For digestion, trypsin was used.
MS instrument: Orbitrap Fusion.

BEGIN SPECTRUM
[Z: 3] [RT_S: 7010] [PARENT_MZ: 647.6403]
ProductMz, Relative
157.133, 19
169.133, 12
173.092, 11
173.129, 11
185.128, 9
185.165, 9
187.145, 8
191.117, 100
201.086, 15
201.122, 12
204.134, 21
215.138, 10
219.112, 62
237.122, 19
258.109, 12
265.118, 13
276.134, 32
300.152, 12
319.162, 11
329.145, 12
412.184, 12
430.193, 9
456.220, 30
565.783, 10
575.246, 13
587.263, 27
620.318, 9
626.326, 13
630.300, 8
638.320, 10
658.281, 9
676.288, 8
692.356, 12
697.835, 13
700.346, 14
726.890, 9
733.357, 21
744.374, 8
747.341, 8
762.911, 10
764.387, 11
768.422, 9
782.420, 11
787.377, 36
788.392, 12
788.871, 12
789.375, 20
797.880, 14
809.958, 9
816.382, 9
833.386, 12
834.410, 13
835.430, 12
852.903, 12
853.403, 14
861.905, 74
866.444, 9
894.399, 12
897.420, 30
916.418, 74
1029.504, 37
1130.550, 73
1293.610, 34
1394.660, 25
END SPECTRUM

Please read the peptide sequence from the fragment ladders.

Precursor m/z 647.6403, charge 3+, neutral mass 1939.899 Da.

Take water plus a proton (19.018) as the start and read the y series from the C-terminus:
y2 204.134: +185.116 = tentatively G + K, order unknown
y3 319.162: +115.028 = D
y4 456.220: +137.058 = H
y5 587.263: +131.043 = M
y6 700.346: +113.083 = L/I
y7 787.377: +87.031 = S
y8 916.418: +129.041 = E
y9 1029.504: +113.086 = L/I
y10 1130.550: +101.046 = T
y11 1293.610: +163.060 = Y
y12 1394.660: +101.050 = T
How far from the last y ion to MH+? 546.25 = unidentified residues

Reading the b ions from the N-terminus, with a proton (1.007) as the start:
b2 219.112: +218.105 = tentatively A + F, order unknown
b3 276.134: +57.022 = G

b 276.134 plus y 1394.660 differs from the neutral mass plus two protons by 271.12 = tentatively D + R, order unknown

What the steps support is <218.105>G<271.12>TYTLESLMHD<185.116>; they leave the rest open. L = Leu or Ile.

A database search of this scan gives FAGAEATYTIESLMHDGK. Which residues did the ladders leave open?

- FA: calculated 218.106, observed 218.105
- AEA: calculated 271.117, observed 271.12
- GK: calculated 185.116, observed 185.116
Calculated mass 1939.899 Da; observed 1939.899 Da.

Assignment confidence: 0.99
Peaks accounted for: 173.092 = int AT, 173.129 = int SL-CO, 187.145 = int TI-CO, 191.117 = a2, 201.086 = int AE, 201.122 = int SL, 204.134 = y2, 215.138 = int TI, 219.112 = b2, 237.122 = int TY-CO, 258.109 = int GAE, 265.118 = int TY, 276.134 = b3, 319.162 = y3, 329.145 = int AGAE, 456.220 = y4, 565.783 = y10^2, 587.263 = y5, 697.835 = y12^2, 700.346 = y6, 733.357 = y13^2, 787.377 = y7, 788.871 = y14-H2O^2, 789.375 = y14-H2O^2+i, 797.880 = y14^2, 833.386 = y15^2, 852.903 = y16-H2O^2, 853.403 = y16-H2O^2+i, 861.905 = y16^2, 894.399 = b9-H2O, 897.420 = y17^2, 916.418 = y8, 1029.504 = y9, 1130.550 = y10, 1293.610 = y11, 1394.660 = y12